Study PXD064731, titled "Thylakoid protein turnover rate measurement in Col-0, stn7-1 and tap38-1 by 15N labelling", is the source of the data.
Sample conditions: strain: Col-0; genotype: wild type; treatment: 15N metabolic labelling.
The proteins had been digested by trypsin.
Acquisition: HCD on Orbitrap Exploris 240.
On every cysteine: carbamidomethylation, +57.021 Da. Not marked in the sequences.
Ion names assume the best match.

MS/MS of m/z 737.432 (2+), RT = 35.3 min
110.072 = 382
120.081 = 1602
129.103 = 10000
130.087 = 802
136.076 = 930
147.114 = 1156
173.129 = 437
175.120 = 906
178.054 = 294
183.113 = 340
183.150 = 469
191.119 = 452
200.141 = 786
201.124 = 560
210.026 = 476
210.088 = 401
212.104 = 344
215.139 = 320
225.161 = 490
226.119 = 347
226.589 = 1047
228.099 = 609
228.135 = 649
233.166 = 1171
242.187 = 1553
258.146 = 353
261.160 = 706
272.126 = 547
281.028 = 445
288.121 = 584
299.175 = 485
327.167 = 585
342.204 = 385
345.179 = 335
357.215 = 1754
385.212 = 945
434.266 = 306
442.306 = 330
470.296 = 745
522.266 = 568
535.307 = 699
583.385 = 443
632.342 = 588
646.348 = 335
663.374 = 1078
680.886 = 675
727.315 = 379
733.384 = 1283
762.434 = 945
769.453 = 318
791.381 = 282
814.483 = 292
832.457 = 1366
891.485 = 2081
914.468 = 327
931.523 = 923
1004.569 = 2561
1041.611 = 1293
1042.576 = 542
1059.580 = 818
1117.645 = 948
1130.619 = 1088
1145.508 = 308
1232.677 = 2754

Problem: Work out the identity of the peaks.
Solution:
* 129.103 = y1-H2O
* 130.087 = y1-NH3
* 147.114 = y1
* 225.161 = b2-NH3
* 242.187 = b2
* 342.204 = DIL internal
* 357.215 = b3
* 434.266 = y4
* 442.306 = a4
* 470.296 = b4
* 535.307 = y5
* 583.385 = b5
* 646.348 = y6-NH3
* 663.374 = y6
* 680.886 = y12++
* 762.434 = y7
* 891.485 = y8
* 1004.569 = y9
* 1117.645 = y10
* 1232.677 = y11

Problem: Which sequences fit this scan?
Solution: LKDILEVQTSSLK
Chance of being right: 0.99

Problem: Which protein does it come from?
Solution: Hexokinase-2 (HXK2, P93834), residues 378 to 390; the same sequence is also encoded elsewhere (other genes: 2).

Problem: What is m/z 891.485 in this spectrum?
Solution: At m/z 891.485 the ion is y8, which denotes the last 8 residues (EVQTSSLK), charge 1+.